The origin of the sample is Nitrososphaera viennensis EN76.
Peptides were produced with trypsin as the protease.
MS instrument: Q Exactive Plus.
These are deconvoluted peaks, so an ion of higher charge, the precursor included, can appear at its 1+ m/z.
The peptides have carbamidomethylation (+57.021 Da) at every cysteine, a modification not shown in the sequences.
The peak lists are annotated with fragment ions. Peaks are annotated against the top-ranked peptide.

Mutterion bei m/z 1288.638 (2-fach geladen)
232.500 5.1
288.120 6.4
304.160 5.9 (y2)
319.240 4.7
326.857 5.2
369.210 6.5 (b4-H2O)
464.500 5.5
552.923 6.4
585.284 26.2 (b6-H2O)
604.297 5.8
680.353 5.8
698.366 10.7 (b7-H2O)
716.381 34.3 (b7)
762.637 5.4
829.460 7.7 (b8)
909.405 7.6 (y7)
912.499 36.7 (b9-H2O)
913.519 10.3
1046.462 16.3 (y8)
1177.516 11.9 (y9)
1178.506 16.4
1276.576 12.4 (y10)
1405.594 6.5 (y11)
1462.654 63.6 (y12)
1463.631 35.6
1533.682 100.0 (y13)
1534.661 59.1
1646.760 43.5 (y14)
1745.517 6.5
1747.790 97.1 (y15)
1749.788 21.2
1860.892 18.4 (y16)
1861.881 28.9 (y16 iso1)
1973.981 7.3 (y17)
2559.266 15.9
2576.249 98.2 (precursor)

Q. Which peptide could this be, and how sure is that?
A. AITTSELLTIAGEVMHNSQFEER, 99%